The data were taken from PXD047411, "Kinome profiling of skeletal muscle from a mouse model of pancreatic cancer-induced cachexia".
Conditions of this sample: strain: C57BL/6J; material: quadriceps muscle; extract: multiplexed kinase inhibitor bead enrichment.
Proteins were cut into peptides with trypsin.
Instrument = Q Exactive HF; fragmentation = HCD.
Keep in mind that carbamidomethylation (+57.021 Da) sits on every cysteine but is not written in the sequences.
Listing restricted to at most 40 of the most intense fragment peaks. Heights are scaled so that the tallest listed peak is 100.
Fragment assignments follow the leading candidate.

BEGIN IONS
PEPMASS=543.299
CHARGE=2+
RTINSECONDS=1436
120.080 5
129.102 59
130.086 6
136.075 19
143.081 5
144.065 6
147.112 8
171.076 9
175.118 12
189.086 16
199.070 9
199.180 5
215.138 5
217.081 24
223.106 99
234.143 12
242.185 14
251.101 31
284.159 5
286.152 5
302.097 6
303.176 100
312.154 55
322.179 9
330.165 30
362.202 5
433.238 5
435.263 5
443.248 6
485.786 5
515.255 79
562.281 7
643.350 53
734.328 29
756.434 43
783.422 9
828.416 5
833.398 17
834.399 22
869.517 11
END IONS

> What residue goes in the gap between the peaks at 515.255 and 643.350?
A gap of 128.095 fits lysine (K), residue mass 128.095.

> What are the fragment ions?
175.118 (y1+) | 189.086 (a2+) | 199.070 (b2-H2O+) | 215.138 (int TL) | 217.081 (b2+) | 242.185 (int LK) | 286.152 (y2-NH3+) | 303.176 (y2+) | 312.154 (b3-H2O+) | 322.179 (y5++) | 330.165 (b3+) | 435.263 (y7++) | 443.248 (b4+) | 485.786 (y8++) | 515.255 (y4+) | 643.350 (y5+) | 756.434 (y6+) | 783.422 (b7+) | 869.517 (y7+)

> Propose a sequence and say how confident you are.
DTLLKPDQR (prob. 99%)

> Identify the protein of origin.
Titin (Ttn, A2ASS6), residues 15517 to 15525.

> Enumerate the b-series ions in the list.
b2, b3, b4 and b7.

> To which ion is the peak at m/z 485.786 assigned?
The signal at m/z 485.786 is annotated y8++: the last 8 residues (TLLKPDQR), charge 2+.

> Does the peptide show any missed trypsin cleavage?
Zero missed sites.